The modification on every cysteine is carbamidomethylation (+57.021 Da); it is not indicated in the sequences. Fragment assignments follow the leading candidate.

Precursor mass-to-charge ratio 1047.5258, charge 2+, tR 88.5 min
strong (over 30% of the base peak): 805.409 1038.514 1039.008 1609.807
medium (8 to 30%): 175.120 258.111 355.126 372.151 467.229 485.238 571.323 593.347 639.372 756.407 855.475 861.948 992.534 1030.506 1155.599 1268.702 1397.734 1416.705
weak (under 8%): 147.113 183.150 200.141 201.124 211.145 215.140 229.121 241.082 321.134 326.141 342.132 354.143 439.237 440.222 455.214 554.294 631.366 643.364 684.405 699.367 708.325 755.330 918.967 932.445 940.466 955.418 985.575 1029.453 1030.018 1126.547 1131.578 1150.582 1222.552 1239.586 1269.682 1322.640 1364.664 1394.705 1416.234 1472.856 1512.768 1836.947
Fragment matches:
175.12: y1 +R
593.35: y5
756.41: y6 +Y
855.48: y7 +V
992.53: y8 +H
1155.60: y9 +Y
1268.70: y10 +I
1397.73: y11 +E
699.37: y11 2+
1512.77: y12 +D
1609.81: y13 +P
805.41: y13 2+
861.95: y14 2+ +L
1836.95: y15 +N
918.97: y15 2+
258.11: b2 +QE
372.15: b3 +N
485.24: b4 +L
1239.59: b10
241.08: b2-NH3
354.14: b3-H2O
355.13: b3-NH3
467.23: b4-H2O
1222.55: b10-NH3
1038.51: precursor-H2O 2+
1039.01: precursor-NH3 2+
183.15: int. LP-CO
211.15: int. LP
342.13: int. PDE
455.21: int. LPDE
Proposed sequence: QENLPDEIYHVYSFALR
Posterior probability: 99%
Monoisotopic mass: 2093.0218 Da | Matched intensity: 70% | Backbone bonds with an ion: 12 of 16 | Observed mass: 2093.037 Da | Order not fixed by the main ion series: Q1-E2, S13-L16

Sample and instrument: Sample: Homo sapiens. Experimental condition: strain: HEK293T; material: cells; genotype: overexpression of Flag-tagged human RIPK1; treatment: anti-Flag pull-down of Flag-RIPK1; extract: anti-Flag immunoprecipitate, in-gel tryptic digest. Enzymatic digestion was performed using trypsin. The instrument was Orbitrap Fusion, and the fragmentation method was HCD.